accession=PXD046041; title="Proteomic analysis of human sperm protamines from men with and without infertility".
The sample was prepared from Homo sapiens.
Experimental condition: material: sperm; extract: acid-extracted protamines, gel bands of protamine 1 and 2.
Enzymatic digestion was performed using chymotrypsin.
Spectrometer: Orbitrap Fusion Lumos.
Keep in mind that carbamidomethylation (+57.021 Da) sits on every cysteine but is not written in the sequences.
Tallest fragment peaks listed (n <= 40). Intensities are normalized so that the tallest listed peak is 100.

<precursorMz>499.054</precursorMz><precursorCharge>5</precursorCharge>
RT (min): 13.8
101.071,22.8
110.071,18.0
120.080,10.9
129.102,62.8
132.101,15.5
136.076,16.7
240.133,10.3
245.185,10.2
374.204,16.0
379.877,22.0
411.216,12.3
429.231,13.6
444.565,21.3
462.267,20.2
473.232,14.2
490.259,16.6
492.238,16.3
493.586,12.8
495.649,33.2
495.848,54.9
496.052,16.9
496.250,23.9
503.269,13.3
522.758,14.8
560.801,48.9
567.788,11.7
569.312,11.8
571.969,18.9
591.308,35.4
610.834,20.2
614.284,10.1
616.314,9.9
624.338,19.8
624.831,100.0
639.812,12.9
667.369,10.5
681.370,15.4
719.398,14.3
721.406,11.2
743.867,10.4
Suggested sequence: KQKCEETHAELEASQKESRSL at M+3, probability 0.90
Calculated mass: 2487.2024 Da | Bonds covered: 7 of 20 | Residues the ladder does not order: K1-E10, A13-Q15, S18-S20
Explained peaks:
591.308 → y5
101.071 → Imm-Q
462.267 → y4
624.338 → y11++
110.071 → Imm-H
132.101 → y1
719.398 → y6
503.269 → y9++
567.788 → y10++
120.080 → b2-H2O++
240.133 → b2-NH3